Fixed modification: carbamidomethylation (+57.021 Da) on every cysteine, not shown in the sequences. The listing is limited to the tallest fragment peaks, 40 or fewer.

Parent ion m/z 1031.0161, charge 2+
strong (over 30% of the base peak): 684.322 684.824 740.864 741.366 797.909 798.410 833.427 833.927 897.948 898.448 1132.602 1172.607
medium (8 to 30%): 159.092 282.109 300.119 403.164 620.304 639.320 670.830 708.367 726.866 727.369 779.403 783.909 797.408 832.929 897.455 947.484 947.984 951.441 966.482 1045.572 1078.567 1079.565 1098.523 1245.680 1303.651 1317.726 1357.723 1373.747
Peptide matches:
#1 GLDWSEGAISTAEWGGALLK - 60%
Measured neutral mass: 2060.018 Da
Annotation: {"imm W": 159.092, "y10": 1045.572, "y11": 1132.602, "y12": 1245.680, "y14": 1373.747}

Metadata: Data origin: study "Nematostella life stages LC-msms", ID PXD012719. The sample is from Nematostella vectensis. The protease used was trypsin. MS instrument: Q Exactive | fragmentation: HCD.